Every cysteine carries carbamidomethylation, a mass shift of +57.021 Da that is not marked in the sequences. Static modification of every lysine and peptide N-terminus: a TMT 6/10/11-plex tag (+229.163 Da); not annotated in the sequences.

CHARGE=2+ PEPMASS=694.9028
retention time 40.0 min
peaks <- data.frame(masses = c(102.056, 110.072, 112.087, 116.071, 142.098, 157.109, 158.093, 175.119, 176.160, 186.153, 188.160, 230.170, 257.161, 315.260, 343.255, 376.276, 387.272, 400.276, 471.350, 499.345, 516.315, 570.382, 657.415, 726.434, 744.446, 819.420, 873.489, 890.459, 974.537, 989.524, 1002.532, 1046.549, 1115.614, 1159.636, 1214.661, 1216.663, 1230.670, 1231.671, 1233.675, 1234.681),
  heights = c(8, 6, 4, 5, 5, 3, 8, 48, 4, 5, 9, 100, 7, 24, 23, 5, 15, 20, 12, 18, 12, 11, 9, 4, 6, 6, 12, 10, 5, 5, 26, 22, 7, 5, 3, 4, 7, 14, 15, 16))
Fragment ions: 102.056 = Imm-E, 112.087 = Imm-R-NH3, 157.109 = y1-H2O, 158.093 = y1-NH3, 175.119 = y1, 230.170 = tag ion, 257.161 = y2-NH3, 315.260 = a1, 343.255 = b1, 387.272 = y3, 400.276 = b2, 471.350 = a3, 499.345 = b3, 516.315 = y4, 570.382 = b4, 657.415 = b5, 726.434 = b6-H2O, 744.446 = b6, 819.420 = y7, 873.489 = b7, 890.459 = y8, 974.537 = a8, 989.524 = y9, 1002.532 = b8, 1046.549 = y10, 1115.614 = b9
Candidate sequences:
- IGVASSEELVR	0.99
Elemental formula: C57[13C]4H106N15[15N]O20 | Theoretical neutral mass: 1387.7874 Da | Error: +2.6 ppm | Matched intensity: 80% | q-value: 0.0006 | From protein: Synaptosomal-associated protein 29 (Snap29, Q9ERB0) | Residues: 73-83 | Residues whose order the peaks leave open: none

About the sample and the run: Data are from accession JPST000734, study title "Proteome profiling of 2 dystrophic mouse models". Sample from Mus musculus. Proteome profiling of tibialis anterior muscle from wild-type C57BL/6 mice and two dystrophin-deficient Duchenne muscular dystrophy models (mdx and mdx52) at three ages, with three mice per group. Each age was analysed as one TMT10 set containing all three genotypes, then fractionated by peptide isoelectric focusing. Sample conditions: strain: C57BL/6 background; material: tibialis anterior muscle; health: mixed: healthy and Duchenne muscular dystrophy models; time: 80 weeks of age; multiplexed genotypes: wild type, mdx, mdx52 (3 mice each); fraction: IEF fraction 49. The proteins were cleaved with trypsin. Acquired on Q Exactive with HCD.